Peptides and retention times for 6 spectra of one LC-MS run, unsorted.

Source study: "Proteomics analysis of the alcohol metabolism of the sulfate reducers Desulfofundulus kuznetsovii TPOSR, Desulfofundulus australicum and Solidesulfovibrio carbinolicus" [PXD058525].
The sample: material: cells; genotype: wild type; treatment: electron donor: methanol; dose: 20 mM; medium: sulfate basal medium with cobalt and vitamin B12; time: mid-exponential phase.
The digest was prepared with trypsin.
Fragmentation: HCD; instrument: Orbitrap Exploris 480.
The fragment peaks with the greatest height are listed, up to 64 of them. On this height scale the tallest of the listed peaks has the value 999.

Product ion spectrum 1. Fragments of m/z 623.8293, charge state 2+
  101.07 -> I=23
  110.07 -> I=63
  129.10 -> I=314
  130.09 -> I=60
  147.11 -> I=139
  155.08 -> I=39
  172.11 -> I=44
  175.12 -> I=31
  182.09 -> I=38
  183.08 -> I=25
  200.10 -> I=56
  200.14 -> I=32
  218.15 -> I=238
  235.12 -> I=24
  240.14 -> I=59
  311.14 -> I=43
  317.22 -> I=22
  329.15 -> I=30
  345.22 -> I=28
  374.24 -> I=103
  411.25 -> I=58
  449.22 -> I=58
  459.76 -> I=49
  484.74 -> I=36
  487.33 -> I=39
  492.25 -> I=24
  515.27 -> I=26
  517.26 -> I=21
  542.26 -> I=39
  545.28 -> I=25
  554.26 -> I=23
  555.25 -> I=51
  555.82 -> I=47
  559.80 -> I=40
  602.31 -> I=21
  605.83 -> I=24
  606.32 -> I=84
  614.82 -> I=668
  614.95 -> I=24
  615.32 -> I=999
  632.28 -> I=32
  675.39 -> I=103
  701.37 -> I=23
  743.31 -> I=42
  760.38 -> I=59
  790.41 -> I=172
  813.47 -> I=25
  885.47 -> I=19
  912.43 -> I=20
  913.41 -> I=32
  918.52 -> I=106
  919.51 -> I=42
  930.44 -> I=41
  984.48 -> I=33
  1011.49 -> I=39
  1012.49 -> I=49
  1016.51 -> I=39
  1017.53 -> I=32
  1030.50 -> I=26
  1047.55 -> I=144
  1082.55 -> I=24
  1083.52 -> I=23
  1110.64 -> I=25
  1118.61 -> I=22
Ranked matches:
1. QAEKDGMIGVAK (confidence 0.99)
Fragment ions: 101.07 a_1, 129.10 y_1-18, 130.09 y_1-17, 147.11 y_1, 172.11 a_2, 182.09 b_2-18, 183.08 b_2-17, 200.10 b_2, 200.14 y_2-18, 218.15 y_2, 311.14 b_3-18, 317.22 y_3, 329.15 b_3, 374.24 y_4, 459.76 y_9^2+, 487.33 y_5, 515.27 y_10-18^2+, 542.26 b_11-17^2+, 554.26 b_5-18, 555.25 b_5-17, 559.80 y_11^2+, 614.82 precursor-18^2+, 615.32 precursor-17^2+, 675.39 y_7, 743.31 b_7-17, 790.41 y_8, 912.43 b_9-18, 913.41 b_9-17, 918.52 y_9, 930.44 b_9, 1011.49 b_10-18, 1012.49 b_10-17, 1047.55 y_10, 1082.55 b_11-18, 1083.52 b_11-17, 1118.61 y_11
RT (min): 12.8

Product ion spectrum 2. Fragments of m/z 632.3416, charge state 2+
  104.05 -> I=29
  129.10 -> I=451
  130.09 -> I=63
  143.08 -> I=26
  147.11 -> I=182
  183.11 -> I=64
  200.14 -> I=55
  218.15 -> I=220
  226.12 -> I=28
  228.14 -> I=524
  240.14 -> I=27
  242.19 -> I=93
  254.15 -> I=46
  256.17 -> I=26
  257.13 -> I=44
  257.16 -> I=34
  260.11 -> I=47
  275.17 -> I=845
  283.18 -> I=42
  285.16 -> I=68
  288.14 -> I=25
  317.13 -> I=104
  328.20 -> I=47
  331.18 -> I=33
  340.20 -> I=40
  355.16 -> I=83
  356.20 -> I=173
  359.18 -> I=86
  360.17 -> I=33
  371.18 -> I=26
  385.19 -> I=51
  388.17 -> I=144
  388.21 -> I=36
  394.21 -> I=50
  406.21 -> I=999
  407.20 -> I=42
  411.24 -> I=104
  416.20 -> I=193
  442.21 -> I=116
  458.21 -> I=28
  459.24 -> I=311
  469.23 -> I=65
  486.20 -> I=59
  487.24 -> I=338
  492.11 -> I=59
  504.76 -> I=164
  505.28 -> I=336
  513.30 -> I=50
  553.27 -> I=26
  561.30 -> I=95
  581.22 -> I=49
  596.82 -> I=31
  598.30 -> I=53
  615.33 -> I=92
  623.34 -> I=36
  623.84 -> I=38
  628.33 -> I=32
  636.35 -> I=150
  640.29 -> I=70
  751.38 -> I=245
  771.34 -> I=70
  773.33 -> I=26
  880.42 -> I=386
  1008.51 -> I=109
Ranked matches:
1. AALKEN(+0.98)GFTVGR (confidence 0.99)
Fragment ions: 143.08 b_2, 256.17 b_3, 504.76 y_9^2+, 513.30 b_5, 561.30 y_10^2+, 596.82 y_11^2+, 623.34 precursor-18^2+, 623.84 precursor-18^2+ isotope, 628.33 b_6, 636.35 y_6, 751.38 y_7, 880.42 y_8, 1008.51 y_9
RT (min): 18.9

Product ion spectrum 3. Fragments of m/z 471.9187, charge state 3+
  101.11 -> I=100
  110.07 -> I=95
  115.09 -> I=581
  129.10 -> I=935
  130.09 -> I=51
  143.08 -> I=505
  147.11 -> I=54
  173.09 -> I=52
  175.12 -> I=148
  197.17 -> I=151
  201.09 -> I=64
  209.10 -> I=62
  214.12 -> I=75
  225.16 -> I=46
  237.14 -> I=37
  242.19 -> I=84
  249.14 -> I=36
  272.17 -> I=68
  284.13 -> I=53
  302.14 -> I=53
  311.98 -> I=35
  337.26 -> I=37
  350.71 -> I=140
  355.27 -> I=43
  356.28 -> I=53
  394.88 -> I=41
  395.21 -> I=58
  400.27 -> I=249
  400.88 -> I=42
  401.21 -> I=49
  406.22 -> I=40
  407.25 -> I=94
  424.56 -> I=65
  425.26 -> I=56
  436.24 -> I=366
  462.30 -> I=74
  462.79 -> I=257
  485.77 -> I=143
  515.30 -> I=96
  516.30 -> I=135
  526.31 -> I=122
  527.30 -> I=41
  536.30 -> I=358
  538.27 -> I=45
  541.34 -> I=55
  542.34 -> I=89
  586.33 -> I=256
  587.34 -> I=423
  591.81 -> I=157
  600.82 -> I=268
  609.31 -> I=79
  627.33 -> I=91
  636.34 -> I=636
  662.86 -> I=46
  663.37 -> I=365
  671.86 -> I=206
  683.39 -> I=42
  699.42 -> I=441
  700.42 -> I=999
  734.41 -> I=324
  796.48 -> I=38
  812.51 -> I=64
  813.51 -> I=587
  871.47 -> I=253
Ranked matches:
1. AAAETVHAHTHLR (confidence 0.99)
Fragment ions: 110.07 imm(H), 115.09 a_2, 143.08 b_2, 173.09 int. AE-28, 175.12 y_1, 201.09 int. AE, 209.10 int. HA, 214.12 b_3, 237.14 int. VH, 284.13 int. AET-18, 302.14 int. AET, 400.88 y_10^3+, 407.25 y_3-18, 425.26 y_3, 436.24 y_7^2+, 485.77 y_8^2+, 526.31 y_4, 536.30 y_9^2+, 591.81 y_10-18^2+, 600.82 y_10^2+, 627.33 y_11-18^2+, 636.34 y_11^2+, 662.86 y_12-18^2+, 663.37 y_5, 671.86 y_12^2+, 734.41 y_6, 871.47 y_7
RT (min): 8.4

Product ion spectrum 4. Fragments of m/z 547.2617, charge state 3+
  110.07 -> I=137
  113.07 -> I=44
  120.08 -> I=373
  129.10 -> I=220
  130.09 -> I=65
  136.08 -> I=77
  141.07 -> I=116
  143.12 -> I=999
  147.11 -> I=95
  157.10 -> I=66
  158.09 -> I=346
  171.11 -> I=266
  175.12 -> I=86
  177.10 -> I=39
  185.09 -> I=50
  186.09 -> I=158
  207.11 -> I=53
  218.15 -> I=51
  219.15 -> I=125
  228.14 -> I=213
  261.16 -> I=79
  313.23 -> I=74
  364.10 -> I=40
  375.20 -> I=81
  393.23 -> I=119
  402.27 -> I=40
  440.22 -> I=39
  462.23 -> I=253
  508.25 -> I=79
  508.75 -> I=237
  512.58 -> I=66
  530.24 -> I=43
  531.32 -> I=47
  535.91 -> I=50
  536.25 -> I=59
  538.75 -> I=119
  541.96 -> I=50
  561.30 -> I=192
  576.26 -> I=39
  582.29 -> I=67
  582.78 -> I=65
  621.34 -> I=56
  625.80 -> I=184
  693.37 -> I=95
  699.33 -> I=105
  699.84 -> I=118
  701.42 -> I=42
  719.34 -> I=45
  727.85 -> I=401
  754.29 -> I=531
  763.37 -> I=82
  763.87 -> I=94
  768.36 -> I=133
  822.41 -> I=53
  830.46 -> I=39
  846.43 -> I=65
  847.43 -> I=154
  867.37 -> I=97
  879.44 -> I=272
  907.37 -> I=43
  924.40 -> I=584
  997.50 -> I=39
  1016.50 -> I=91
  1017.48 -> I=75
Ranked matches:
1. NAGFSFHGEGKDFAR (confidence 0.99)
Fragment ions: 110.07 imm(H), 120.08 imm(F), 158.09 a_2, 175.12 y_1, 186.09 b_2, 393.23 y_3, 440.22 y_8^2+, 462.23 int. KDFA, 508.25 y_4, 508.75 y_9^2+, 582.29 y_10^2+, 625.80 y_11^2+, 693.37 y_6, 699.33 y_12^2+, 699.84 y_12^2+ isotope, 719.34 y_13-17^2+, 727.85 y_13^2+, 763.37 y_14^2+, 763.87 y_14^2+ isotope, 822.41 y_7, 879.44 y_8, 1016.50 y_9
RT (min): 23.8

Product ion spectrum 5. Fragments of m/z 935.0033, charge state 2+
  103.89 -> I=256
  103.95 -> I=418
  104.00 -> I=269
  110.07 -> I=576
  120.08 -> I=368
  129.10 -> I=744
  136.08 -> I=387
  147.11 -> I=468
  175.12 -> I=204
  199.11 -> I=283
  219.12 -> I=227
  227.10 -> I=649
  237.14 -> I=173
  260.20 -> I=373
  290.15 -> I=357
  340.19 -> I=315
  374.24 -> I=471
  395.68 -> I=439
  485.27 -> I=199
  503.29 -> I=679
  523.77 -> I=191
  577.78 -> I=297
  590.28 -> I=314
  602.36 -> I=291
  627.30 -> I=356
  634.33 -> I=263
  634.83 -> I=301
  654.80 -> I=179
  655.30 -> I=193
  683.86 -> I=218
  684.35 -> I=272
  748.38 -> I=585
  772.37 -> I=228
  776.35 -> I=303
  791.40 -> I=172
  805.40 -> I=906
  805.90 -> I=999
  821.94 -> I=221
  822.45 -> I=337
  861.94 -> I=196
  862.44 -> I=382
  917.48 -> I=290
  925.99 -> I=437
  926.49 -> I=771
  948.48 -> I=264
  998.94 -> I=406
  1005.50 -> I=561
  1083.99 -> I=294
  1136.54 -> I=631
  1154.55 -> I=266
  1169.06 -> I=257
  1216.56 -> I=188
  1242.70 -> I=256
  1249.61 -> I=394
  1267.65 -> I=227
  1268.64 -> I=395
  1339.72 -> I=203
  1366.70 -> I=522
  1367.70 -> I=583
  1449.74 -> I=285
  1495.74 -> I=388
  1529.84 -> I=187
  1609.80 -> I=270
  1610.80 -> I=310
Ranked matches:
1. PELATDNRQEIVENLK (confidence 0.90)
Fragment ions: 129.10 y_1-18, 147.11 y_1, 199.11 a_2, 227.10 b_2, 260.20 y_2, 340.19 b_3, 374.24 y_3, 485.27 y_4-18, 503.29 y_4, 577.78 b_10^2+, 602.36 y_5, 627.30 b_6, 634.33 b_11^2+, 634.83 b_11^2+ isotope, 683.86 b_12^2+, 684.35 b_12^2+ isotope, 748.38 b_13^2+, 805.40 b_14^2+, 805.90 b_14^2+ isotope, 821.94 y_14^2+, 822.45 y_14^2+ isotope, 861.94 b_15^2+, 862.44 b_15^2+ isotope, 925.99 precursor-18^2+, 926.49 precursor-17^2+, 1136.54 b_10-18, 1154.55 b_10, 1242.70 y_10, 1249.61 b_11-18, 1267.65 b_11, 1339.72 y_11-18, 1366.70 b_12, 1367.70 b_12 isotope, 1495.74 b_13, 1609.80 b_14, 1610.80 b_14 isotope
RT (min): 38.2

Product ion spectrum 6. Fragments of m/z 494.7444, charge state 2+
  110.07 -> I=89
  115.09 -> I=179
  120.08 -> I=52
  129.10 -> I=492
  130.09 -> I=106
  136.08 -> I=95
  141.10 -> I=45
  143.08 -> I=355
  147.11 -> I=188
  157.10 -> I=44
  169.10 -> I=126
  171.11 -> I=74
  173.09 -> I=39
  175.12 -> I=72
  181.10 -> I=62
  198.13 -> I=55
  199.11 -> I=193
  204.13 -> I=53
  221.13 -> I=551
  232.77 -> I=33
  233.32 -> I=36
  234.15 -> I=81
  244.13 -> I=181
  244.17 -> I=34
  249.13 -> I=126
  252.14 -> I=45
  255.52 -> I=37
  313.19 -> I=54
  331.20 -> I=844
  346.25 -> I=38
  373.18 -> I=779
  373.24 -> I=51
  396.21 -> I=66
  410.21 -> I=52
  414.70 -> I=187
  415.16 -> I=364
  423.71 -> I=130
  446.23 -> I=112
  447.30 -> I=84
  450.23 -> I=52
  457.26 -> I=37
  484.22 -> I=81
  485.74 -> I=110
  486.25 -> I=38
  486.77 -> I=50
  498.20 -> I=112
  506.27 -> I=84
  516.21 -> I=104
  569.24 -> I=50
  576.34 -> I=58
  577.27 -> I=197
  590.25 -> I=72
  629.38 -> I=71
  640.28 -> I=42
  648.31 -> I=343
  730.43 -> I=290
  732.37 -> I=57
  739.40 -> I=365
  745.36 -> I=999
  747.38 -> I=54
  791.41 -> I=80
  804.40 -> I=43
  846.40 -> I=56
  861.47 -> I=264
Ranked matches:
1. AATPAMDPSK (confidence 0.99)
Fragment ions: 115.09 a_2, 129.10 y_1-18, 130.09 y_1-17, 141.10 int. PA-28, 143.08 b_2, 147.11 y_1, 169.10 int. PA, 171.11 int. TP-28, 173.09 int. AT, 181.10 int. TP-18, 199.11 int. TP, 234.15 y_2, 244.13 b_3, 313.19 y_3-18, 331.20 y_3, 373.18 y_7^2+, 414.70 y_8-18^2+, 423.71 y_8^2+, 446.23 y_4, 450.23 y_9-18^2+, 485.74 precursor-18^2+, 577.27 y_5, 640.28 b_7-18, 648.31 y_6, 745.36 y_7, 846.40 y_8
RT (min): 11.0